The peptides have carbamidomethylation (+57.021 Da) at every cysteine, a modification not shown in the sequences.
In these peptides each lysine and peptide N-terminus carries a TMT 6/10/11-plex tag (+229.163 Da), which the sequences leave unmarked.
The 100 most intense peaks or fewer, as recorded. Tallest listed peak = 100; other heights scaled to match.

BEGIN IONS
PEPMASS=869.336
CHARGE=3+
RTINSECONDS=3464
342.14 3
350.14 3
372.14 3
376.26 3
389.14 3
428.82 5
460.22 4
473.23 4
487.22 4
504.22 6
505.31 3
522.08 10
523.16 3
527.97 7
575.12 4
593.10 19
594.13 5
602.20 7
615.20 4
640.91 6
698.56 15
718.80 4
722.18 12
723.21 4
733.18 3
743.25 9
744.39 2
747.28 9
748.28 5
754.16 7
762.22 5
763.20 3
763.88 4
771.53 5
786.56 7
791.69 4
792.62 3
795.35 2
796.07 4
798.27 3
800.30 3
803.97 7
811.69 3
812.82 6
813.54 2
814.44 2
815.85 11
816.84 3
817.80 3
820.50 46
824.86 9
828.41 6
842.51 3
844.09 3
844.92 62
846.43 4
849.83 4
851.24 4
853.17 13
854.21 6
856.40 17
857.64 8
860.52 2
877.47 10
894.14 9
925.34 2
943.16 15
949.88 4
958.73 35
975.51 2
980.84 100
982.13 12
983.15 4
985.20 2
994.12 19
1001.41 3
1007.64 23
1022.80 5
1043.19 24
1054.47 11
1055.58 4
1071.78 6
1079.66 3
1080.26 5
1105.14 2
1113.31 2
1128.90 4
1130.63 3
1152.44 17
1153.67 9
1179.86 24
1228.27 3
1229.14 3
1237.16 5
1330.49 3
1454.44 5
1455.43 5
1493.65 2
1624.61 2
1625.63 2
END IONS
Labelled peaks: 350.14 y(3), 522.08 y(5), 593.10 y(6), 722.18 y(7), 853.17 y(8), 982.13 y(9), 1113.31 y(10), 1228.27 y(11), 1454.44 y(13), 487.22 b(3), 615.20 b(4), 743.25 b(5), 856.40 b(6), 1152.44 b(8), 1493.65 b(11), 747.28 b(11)^2, 1624.61 b(12), 812.82 b(12)^2, 877.47 b(13)^2, 943.16 b(14)^2, 1007.64 b(15)^2, 1043.19 b(16)^2, 1128.90 b(18)^2, 1179.86 b(19)^2, 575.12 y(6)-H2O, 925.34 b(7)-H3PO4, 1054.47 b(8)-H3PO4, 640.91 b(10)-H3PO4^2, 698.56 b(11)-H3PO4^2, 763.88 b(12)-H3PO4^2, 894.14 b(14)-H3PO4^2, 958.73 b(15)-H3PO4^2, 994.12 b(16)-H3PO4^2, 523.16 y(5) 13C, 594.13 y(6) 13C, 723.21 y(7) 13C, 744.39 b(5) 13C, 854.21 y(8) 13C, 983.15 y(9) 13C, 1055.58 b(8)-H3PO4 13C, 1455.43 y(13) 13C, 1625.63 b(12) 13C
Assignment: AGEQQLS(ph)EPEDMEMEAGDTDD [0.90]
PTMs: phosphorylation on S7; Molecular formula: C97[13C]4H158N24[15N]O49PS2; Theoretical neutral mass: 2604.9924 Da; Bonds covered: 14 of 20; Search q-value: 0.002; Protein match: Ubiquitin carboxyl-terminal hydrolase 7 (USP7, Q93009); Position in protein: 12-32; Taxon: Homo sapiens; Precursor neutral mass: 2604.986 Da; Termini: one end was not made by the enzyme; Residues whose order the peaks leave open: A1-E3, S7-E8, P9-E10, G17-D18

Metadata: Sample source (organism): Homo sapiens. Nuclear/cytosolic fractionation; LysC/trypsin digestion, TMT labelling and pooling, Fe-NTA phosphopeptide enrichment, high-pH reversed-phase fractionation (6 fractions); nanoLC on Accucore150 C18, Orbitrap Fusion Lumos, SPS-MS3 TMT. Recorded for this sample: strain: HEK293T; material: cells; extract: phosphopeptide enrichment (Fe-NTA); fraction: 2. The proteins underwent trypsin digestion. The instrument was Orbitrap Fusion Lumos, and the fragmentation method was CID. Fragment tolerance: 0.5 m/z.